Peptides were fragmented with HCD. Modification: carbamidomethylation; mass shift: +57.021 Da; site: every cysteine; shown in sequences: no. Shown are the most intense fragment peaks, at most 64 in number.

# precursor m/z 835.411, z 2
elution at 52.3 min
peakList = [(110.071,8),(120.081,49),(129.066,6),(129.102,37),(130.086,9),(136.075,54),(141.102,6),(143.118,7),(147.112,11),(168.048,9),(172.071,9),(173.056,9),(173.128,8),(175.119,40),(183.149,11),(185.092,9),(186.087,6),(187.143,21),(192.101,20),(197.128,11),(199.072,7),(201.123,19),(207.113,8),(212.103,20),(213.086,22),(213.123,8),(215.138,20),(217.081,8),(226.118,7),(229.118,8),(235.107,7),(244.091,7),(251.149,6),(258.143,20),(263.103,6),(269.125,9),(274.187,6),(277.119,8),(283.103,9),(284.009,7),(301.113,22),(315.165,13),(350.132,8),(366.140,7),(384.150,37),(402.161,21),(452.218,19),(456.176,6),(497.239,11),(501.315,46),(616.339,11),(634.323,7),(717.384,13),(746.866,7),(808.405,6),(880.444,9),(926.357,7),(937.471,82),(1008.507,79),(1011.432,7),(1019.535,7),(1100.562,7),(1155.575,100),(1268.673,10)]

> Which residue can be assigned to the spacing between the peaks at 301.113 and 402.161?
A gap of 101.048 fits threonine (T), residue mass 101.048.

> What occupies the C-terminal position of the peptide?
Arginine, i.e. R.

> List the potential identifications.
DGQTLFAGYTDNLVR (0.99)

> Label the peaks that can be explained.
120.081 [Imm-F] | 129.066 [int(AG)] | 136.075 [Imm-Y] | 173.056 [b2] | 175.119 [y1] | 186.087 [int(GQ)] | 187.143 [int(TL-CO)] | 197.128 [int(TL-H2O)] | 199.072 [int(TD-H2O)] | 215.138 [int(TL)] | 217.081 [int(TD)] | 274.187 [y2] | 283.103 [b3-H2O] | 301.113 [b3] | 384.150 [b4-H2O] | 402.161 [b4] | 497.239 [b5-H2O] | 501.315 [y4] | 616.339 [y5] | 717.384 [y6] | 880.444 [y7] | 937.471 [y8] | 1008.507 [y9] | 1155.575 [y10] | 1268.673 [y11]

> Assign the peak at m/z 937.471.
At m/z 937.471 the ion is y8, which denotes the last 8 residues (GYTDNLVR), charge 1+.

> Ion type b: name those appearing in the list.
b2, b3 and b4.

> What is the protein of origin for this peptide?
Small ribosomal subunit protein RACK1 (RACK1, P63244), residues 294 to 308.